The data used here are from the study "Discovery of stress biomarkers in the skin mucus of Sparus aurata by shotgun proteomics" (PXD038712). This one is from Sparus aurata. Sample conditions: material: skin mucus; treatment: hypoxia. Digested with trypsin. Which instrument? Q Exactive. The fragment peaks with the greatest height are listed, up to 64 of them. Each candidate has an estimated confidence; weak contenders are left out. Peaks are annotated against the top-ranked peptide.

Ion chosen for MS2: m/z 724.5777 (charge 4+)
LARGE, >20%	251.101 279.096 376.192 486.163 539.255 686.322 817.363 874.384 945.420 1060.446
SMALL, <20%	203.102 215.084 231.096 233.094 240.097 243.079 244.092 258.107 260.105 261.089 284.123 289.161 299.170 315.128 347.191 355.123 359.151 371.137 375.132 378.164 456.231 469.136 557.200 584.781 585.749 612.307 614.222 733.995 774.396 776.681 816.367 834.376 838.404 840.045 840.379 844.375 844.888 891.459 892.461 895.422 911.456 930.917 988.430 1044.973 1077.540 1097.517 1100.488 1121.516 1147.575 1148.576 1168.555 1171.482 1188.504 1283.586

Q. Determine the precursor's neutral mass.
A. Result 2894.282 Da; calc: (m/z − 1.00728) × 4.

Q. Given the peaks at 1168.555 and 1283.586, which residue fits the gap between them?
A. The gap equals 115.031 and corresponds to aspartate (D), which has a residue mass of 115.027.

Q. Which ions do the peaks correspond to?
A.
251.10 a2
279.10 b2
988.43 y18²⁺
244.09 int DAG
584.78 y11²⁺
1044.97 y19²⁺
930.92 y17²⁺
774.40 y7
840.38 y23³⁺+i
378.16 b3
816.37 y22³⁺
844.89 y15²⁺
258.11 int AGE
840.05 y23³⁺
299.17 int GLQ
456.23 y8²⁺
911.46 y8
261.09 b2-H2O
347.19 y3
1100.49 y20-NH3²⁺
1168.56 y11
1283.59 y12
240.10 int AGE-H2O
1097.52 y10

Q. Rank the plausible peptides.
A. DYVATEQLDGDNKYDAGEHGLQEAEK (confidence 0.99)

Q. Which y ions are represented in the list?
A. y3, y7, y8, y10, y11, y12, y15, y17, y18, y19, y22 and y23.